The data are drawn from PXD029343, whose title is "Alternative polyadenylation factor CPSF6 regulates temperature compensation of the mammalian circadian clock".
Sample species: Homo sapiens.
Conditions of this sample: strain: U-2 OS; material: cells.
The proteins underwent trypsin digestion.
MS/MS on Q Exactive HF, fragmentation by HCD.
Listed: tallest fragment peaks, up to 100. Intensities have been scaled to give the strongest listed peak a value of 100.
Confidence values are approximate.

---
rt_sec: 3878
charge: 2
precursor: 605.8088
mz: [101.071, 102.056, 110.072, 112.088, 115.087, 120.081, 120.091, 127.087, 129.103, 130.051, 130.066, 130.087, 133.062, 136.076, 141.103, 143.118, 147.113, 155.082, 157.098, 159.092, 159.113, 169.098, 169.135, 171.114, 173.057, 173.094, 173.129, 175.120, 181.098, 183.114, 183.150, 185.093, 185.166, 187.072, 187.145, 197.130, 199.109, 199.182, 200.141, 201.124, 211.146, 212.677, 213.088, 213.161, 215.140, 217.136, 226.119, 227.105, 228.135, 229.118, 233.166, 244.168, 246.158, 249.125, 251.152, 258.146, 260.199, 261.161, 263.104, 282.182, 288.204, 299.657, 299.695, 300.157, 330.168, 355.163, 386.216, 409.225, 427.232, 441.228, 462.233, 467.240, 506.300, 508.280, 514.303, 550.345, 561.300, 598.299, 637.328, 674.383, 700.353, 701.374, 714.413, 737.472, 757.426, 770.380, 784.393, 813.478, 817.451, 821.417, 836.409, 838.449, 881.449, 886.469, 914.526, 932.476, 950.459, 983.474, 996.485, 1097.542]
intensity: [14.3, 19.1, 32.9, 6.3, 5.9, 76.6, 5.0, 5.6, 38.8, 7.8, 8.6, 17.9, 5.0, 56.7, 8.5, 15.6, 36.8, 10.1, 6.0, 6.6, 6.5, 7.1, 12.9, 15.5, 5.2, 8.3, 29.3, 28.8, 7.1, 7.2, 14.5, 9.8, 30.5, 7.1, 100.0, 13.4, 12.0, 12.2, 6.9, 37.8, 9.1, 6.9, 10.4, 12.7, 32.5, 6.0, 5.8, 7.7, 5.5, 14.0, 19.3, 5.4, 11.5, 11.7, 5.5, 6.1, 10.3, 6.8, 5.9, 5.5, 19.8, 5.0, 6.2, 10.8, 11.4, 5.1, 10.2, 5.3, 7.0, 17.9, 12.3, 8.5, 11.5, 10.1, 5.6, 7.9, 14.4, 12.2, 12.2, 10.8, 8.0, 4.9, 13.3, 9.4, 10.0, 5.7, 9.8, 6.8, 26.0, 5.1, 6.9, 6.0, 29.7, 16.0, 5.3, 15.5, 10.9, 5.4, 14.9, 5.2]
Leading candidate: LFEM(+15.99)LVSEAR, 90%
Molecular formula: C53H87N13O17S
Mass error: -2.7 ppm
Matched intensity: 19%
Species: Homo sapiens
Observed mass: 1209.603 Da
Fragment assignments:
102.06: imm. E
112.09: imm. R-NH3
120.08: imm. F
175.12: y1
233.17: a2
246.16: y2
261.16: b2
462.23: y4
561.30: y5
674.38: y6
757.43: y7-CH4SO
821.42: y7
836.41: b7
886.47: y8-CH4SO
950.46: y8
1097.54: y9